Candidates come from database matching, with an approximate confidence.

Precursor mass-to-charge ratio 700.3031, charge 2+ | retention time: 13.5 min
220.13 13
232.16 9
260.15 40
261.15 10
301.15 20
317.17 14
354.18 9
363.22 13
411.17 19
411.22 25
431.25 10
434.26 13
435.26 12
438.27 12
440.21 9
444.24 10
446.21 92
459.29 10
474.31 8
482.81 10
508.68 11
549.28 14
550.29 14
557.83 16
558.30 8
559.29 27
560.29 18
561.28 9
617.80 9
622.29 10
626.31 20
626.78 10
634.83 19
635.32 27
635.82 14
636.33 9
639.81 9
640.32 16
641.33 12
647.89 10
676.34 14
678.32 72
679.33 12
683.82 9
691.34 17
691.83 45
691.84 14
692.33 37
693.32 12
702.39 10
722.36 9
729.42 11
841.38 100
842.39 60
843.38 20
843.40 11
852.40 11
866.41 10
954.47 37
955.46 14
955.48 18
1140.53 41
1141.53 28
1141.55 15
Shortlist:
#1 MQGEIYEDAMGR, 99%
Formula: C57H90N16O21S2
Theoretical neutral mass: 1398.5908 Da
Matched intensity: 50%
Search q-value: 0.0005
Species: Saccharomyces cerevisiae
Neutral mass: 1398.592 Da
Order not shown by the fragments: M10-R12
Peak annotations:
  841.38 y7+
  446.21 b4+
  678.32 y6+
  842.39 y7+ isotope
  1140.53 y10+
  260.15 b2+
  954.47 y8+
  1141.53 y10+ isotope
  559.29 b5+
  634.83 y11++
  691.34 prec-H2O++
  317.17 b3+
  549.28 y5+
  955.46 y8+ isotope
  363.22 y3+
  434.26 y4+
  679.33 y6+ isotope
  232.16 y2+ or a2+
  722.36 b6+

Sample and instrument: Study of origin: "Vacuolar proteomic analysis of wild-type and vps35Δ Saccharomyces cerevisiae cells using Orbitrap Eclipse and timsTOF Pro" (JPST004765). The sample derives from Saccharomyces cerevisiae. Conditions of this sample: strain: BY4741; material: isolated vacuoles; genotype: vps35 deletion; time: stationary phase. Peptides were produced with trypsin as the protease. Fragment tolerance: 0.5 m/z.